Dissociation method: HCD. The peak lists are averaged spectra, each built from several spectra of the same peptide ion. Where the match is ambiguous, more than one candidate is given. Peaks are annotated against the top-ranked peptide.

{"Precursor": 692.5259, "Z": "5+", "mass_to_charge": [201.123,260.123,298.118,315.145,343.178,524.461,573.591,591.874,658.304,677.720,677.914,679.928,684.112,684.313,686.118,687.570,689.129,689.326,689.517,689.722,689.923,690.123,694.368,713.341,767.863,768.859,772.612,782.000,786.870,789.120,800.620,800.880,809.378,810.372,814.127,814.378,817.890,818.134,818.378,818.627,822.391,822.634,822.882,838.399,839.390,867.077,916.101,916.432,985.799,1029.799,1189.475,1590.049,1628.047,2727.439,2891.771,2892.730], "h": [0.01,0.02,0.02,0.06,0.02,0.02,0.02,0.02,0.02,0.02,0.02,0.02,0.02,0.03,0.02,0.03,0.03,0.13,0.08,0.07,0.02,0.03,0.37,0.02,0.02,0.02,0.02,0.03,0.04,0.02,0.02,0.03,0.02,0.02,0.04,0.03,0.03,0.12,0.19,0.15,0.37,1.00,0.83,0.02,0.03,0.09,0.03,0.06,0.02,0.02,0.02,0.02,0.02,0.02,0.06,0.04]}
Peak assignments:
260.12 → y3 +SPG
867.08 → y23^3+
916.10 → y24^3+ +F
315.15 → b2 +WQ
713.34 → b6
298.12 → b2-17
689.13 → prec-17^5+
689.33 → prec-17^5+ 13C
689.52 → prec-17^5+ 13C2
689.72 → prec-17^5+ 13C3
916.43 → y24^3+ 13C
Possible sequences:
1) WQQGNVFSC(cam)SVM(ox)HEALHNHYTQKSLSLSPG 0.35
2) WQQGNVFSC(cam)SVMH(ox)EALHNHYTQKSLSLSPG 0.05
3) WQQGNVFSC(cam)SVMHEALH(ox)NHYTQKSLSLSPG 0.05
4) WQQGNVFSC(cam)SVMHEALHNH(ox)YTQKSLSLSPG 0.05